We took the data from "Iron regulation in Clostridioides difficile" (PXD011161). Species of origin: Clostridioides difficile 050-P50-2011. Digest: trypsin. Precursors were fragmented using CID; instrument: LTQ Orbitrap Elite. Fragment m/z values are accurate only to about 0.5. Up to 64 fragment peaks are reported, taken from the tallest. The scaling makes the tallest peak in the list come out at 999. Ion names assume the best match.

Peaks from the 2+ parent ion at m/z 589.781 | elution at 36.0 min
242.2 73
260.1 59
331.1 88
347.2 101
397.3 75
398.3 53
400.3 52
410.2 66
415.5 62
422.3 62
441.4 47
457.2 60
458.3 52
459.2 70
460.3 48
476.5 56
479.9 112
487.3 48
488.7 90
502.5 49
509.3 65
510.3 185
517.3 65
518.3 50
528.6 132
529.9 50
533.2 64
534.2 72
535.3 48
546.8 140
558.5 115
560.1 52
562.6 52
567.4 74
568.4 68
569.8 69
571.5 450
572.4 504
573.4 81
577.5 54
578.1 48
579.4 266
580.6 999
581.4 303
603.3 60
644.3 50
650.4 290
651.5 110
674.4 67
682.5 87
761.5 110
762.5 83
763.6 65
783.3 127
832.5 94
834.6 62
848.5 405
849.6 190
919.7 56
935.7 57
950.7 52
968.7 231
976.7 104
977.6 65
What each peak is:
ion	m/z
y(3)	347.2
y(5)	517.3
y(7)	761.5
y(8)	848.5
y(10)	976.7
b(4)	331.1
b(6)	533.2
b(9)	832.5
y(10)-H2O^2	479.9
b(5)-H2O	400.3
b(7)-H2O	644.3
parent-H2O^2	580.6
y(8)+i	849.6
y(10)+i	977.6
Call: DSGASDEGLSIK - firm
Modified residues: none
Elemental formula: C47H79N13O22
Monoisotopic mass: 1177.5463 Da
Bonds covered: 6 of 11
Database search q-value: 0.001
Neutral mass: 1177.547 Da